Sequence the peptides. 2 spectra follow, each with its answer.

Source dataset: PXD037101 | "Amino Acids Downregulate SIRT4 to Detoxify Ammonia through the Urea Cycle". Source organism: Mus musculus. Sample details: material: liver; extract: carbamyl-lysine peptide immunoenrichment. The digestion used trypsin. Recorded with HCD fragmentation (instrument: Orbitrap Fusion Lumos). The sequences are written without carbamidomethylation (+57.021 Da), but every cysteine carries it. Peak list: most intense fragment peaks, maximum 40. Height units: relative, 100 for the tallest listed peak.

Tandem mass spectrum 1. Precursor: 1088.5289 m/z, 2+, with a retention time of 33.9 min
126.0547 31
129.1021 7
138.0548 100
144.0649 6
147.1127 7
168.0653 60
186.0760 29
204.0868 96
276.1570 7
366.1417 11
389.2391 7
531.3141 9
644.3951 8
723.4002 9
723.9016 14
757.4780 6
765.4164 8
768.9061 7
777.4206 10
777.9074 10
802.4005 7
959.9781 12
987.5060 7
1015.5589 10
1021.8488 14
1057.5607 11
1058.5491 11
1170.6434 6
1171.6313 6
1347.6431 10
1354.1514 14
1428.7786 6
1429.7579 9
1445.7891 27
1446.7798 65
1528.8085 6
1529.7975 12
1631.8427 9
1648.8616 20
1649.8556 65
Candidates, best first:
1. N(+730.26)STKEEILAALEK [very likely]
Bond coverage: 7 of 12; Protein's organism: Mus musculus
Matched peaks:
126.0547 31 n/a
129.1021 7 y1-H2O
138.0548 100 HexNAc fragment
144.0649 6 HexNAc fragment
147.1127 7 y1
168.0653 60 HexNAc-2H2O
186.0760 29 HexNAc-H2O
204.0868 96 HexNAc
276.1570 7 y2
366.1417 11 HexHexNAc
389.2391 7 y3
531.3141 9 y5
644.3951 8 y6
723.4002 9 Y0++
723.9016 14 Y0++ 13C
757.4780 6 y7
765.4164 8 n/a
768.9061 7 n/a
777.4206 10 n/a
777.9074 10 n/a
802.4005 7 b7
959.9781 12 n/a
987.5060 7 n/a
1015.5589 10 y9
1021.8488 14 n/a
1057.5607 11 b10
1058.5491 11 n/a
1170.6434 6 b11
1171.6313 6 n/a
1347.6431 10 n/a
1354.1514 14 n/a
1428.7786 6 n/a
1429.7579 9 n/a
1445.7891 27 Y0
1446.7798 65 n/a
1528.8085 6 n/a
1529.7975 12 n/a
1631.8427 9 n/a
1648.8616 20 Y1
1649.8556 65 n/a

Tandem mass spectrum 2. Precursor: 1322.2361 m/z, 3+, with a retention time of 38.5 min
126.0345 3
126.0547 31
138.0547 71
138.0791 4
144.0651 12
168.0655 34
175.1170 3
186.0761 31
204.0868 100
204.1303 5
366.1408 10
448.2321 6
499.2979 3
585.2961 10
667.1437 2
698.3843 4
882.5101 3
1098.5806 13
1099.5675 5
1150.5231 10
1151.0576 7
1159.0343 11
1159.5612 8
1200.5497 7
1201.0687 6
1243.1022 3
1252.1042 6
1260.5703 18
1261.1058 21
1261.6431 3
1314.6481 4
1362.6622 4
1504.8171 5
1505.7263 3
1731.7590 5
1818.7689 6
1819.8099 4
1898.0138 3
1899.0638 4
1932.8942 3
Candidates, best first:
1. TVANLSGCEATDSEALIHCLR carrying about 1648 Da of N-glycan of unsettled composition [very likely]
Matched peaks:
126.0345 3 n/a
126.0547 31 n/a
138.0547 71 HexNAc fragment
138.0791 4 n/a
144.0651 12 HexNAc fragment
168.0655 34 HexNAc-2H2O
175.1170 3 y1
186.0761 31 HexNAc-H2O
204.0868 100 HexNAc
204.1303 5 n/a
366.1408 10 HexHexNAc
448.2321 6 y3
499.2979 3 n/a
585.2961 10 y4
667.1437 2 n/a
698.3843 4 y5
882.5101 3 y7
1098.5806 13 y9
1099.5675 5 n/a
1150.5231 10 n/a
1151.0576 7 n/a
1159.0343 11 Y0++
1159.5612 8 n/a
1200.5497 7 n/a
1201.0687 6 n/a
1243.1022 3 n/a
1252.1042 6 n/a
1260.5703 18 Y1++
1261.1058 21 n/a
1261.6431 3 n/a
1314.6481 4 y11
1362.6622 4 n/a
1504.8171 5 n/a
1505.7263 3 n/a
1731.7590 5 y15
1818.7689 6 n/a
1819.8099 4 n/a
1898.0138 3 n/a
1899.0638 4 n/a
1932.8942 3 n/a